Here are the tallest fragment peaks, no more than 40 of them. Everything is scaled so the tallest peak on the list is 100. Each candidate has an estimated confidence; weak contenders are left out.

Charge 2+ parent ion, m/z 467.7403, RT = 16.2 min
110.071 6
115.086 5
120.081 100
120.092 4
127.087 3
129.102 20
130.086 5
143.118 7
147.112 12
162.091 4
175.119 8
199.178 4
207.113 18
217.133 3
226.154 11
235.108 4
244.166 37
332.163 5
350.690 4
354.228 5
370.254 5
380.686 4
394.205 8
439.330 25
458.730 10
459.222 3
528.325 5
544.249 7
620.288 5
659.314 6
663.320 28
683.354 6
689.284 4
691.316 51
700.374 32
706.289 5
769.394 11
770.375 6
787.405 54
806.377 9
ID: FSGDRGAPK, very strong
Modified residues: none; Error: -0.8 ppm; Share of listed intensity explained: 75%; Backbone bonds with an ion: 5 of 8; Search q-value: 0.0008; Measured neutral mass: 933.466 Da
Peak labels:
110.071 6 ?
115.086 5 ?
120.081 100 imm F
120.092 4 ?
127.087 3 ?
129.102 20 y1-H2O
130.086 5 y1-NH3
143.118 7 ?
147.112 12 y1
162.091 4 ?
175.119 8 ?
199.178 4 ?
207.113 18 a2
217.133 3 ?
226.154 11 y2-H2O
235.108 4 b2
244.166 37 y2
332.163 5 ?
350.690 4 y7 2+
354.228 5 ?
370.254 5 ?
380.686 4 ?
394.205 8 y8 2+
439.330 25 ?
458.730 10 ?
459.222 3 ?
528.325 5 y5
544.249 7 ?
620.288 5 ?
659.314 6 ?
663.320 28 a7
683.354 6 y7-NH3
689.284 4 ?
691.316 51 b7
700.374 32 y7
706.289 5 ?
769.394 11 y8-H2O
770.375 6 y8-NH3
787.405 54 y8
806.377 9 ?

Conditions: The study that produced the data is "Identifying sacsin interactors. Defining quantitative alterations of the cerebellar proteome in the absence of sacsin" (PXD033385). The study covers Homo sapiens and Mus musculus. The sample: strain: C57BL/6; material: cerebellum; genotype: Sacs knockout; extract: whole tissue lysate (8 M urea); method: Orbitrap Exploris 480. The protease here was trypsin. For these spectra the fragmentation method was HCD.